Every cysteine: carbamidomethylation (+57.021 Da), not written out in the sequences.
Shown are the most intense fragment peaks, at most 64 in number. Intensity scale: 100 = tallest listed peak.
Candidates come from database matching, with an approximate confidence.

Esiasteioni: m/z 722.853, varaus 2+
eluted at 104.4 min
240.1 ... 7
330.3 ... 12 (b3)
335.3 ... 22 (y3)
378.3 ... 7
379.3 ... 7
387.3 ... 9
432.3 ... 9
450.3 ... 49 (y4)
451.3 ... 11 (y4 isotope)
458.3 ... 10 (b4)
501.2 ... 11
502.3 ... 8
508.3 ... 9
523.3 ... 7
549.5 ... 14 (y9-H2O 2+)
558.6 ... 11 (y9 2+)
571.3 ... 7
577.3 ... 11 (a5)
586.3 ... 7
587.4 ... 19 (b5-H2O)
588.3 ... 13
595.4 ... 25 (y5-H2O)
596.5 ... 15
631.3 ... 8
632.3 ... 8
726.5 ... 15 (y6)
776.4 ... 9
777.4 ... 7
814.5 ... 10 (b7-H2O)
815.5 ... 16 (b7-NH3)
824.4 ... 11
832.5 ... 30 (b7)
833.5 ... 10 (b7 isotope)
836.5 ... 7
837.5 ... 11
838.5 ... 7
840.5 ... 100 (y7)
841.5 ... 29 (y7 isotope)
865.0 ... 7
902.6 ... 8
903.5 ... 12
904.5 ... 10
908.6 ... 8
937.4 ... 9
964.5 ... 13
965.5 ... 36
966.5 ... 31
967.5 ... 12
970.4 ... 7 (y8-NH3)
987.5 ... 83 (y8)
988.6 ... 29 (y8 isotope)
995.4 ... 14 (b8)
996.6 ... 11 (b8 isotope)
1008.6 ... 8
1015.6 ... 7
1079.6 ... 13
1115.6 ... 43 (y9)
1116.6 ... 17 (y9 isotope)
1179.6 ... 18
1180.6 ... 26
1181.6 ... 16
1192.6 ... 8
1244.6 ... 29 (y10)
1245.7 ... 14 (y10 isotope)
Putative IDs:
1. SLEQFNIYDTSK (almost certain, 99%)
Mods: none
Explained intensity: 60%
Order not shown by the fragments: S1-L2, T10-K12

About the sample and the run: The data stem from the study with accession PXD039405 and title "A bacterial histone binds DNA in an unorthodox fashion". Sample details: organism: Bdellovibrio bacteriovorus; material: cells; extract: sucrose gradient top fraction (soluble cytosolic proteins); method: LTQ Orbitrap Velos, CID, 120 min stepped gradient. The peptides come from proteins digested with trypsin. Fragmented using CID. Expect fragment mass errors of up to 0.5 m/z.